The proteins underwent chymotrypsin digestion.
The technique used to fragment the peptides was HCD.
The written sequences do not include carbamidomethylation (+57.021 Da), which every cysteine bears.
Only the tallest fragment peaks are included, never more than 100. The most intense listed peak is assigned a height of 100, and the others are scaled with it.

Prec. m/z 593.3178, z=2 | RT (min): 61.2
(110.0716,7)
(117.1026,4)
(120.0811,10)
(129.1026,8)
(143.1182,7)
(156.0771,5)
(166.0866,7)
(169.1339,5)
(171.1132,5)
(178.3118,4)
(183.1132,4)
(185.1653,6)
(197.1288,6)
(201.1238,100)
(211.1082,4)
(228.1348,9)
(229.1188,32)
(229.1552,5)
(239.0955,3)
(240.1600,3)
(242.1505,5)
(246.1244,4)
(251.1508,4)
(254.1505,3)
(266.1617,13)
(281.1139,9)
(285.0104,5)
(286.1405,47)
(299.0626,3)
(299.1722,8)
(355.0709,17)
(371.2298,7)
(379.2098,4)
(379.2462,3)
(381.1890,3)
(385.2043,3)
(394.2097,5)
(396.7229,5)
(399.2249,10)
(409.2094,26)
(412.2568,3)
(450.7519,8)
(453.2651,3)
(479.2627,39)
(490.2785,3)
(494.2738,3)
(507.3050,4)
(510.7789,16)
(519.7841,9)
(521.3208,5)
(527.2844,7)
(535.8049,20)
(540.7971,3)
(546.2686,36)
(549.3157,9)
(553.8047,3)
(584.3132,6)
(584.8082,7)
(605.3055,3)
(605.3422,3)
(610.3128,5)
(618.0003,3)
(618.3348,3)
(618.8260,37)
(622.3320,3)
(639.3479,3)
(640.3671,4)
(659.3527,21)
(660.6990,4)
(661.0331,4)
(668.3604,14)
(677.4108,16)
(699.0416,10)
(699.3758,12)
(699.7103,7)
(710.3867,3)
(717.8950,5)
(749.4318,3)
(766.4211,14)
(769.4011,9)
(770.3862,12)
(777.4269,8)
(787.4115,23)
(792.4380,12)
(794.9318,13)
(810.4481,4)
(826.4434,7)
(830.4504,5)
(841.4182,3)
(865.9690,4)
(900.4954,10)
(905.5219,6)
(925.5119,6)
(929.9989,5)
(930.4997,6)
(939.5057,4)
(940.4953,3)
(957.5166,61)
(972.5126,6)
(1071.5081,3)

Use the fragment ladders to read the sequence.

The neutral mass calculated from the precursor m/z 593.3178 and charge 2+ is 1184.621 Da.

For the y series, read from the C-terminus and start from water plus a proton (19.018):
y1 166.0866: +147.0688 = F
y2 281.1139: +115.0273 = D
y3 409.2094: +128.0955 = K
y4 546.2686: +137.0592 = H
y5 659.3527: +113.0841 = L/I
y6 787.4115: +128.0588 = Q
y7 900.4954: +113.0839 = L/I
y8 957.5166: +57.0212 = G
Step from the last y ion to MH+: 228.11 = a gap consistent with D + L/I, or E + V, or M + P

b series, read from the N-terminus, starting from a proton (1.007):
b2 229.1188: +228.1115 = a gap consistent with D + L/I, or E + V, or M + P
b3 286.1405: +57.0217 = G
b4 399.2249: +113.0844 = L/I
b5 527.2844: +128.0595 = Q
b6 640.3671: +113.0827 = L/I
b7 777.4269: +137.0598 = H
b8 905.5219: +128.0950 = K
From the final b ion to the full peptide (MH+, water subtracted): 262.10 = a gap consistent with D + F, or M + M

The steps fix <gap 228.1115>GLQLHKDF, where a mass stands for residues that they leave open. I and L are not distinguished.

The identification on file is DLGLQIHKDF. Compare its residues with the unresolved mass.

- DL: calculated 228.111, observed 228.1115
The whole peptide comes to 1184.619 Da, against 1184.621 measured.

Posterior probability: 99%
Fragment ions: 110.0716 [imm. H], 120.0811 [imm. F], 143.1182 [internal LG-CO], 166.0866 [y(1)+], 171.1132 [internal LG], 201.1238 [a(2)+], 211.1082 [b(2)-H2O+], 229.1188 [b(2)+], 242.1505 [internal LQ], 251.1508 [internal IH], 266.1617 [internal HK], 281.1139 [y(2)+], 286.1405 [b(3)+], 299.1722 [internal GLQ], 371.2298 [a(4)+], 379.2098 [internal QIH], 379.2462 [internal IHK], 381.1890 [internal HKD], 385.2043 [y(6)-H2O++], 394.2097 [y(6)++], 399.2249 [b(4)+], 409.2094 [y(3)+], 412.2568 [internal LGLQ], 450.7519 [y(7)++], 453.2651 [b(8)++], 479.2627 [y(8)++], 494.2738 [internal IHKD], 507.3050 [internal QIHK], 510.7789 [b(9)++], 527.2844 [b(5)+], 535.8049 [y(9)++], 546.2686 [y(4)+], 584.3132 [parent-H2O++], 584.8082 [parent-NH3++], 640.3671 [b(6)+], 659.3527 [y(5)+], 749.4318 [a(7)+], 769.4011 [y(6)-H2O+], 770.3862 [y(6)-NH3+], 777.4269 [b(7)+], 787.4115 [y(6)+], 900.4954 [y(7)+], 905.5219 [b(8)+], 939.5057 [y(8)-H2O+], 940.4953 [y(8)-NH3+], 957.5166 [y(8)+]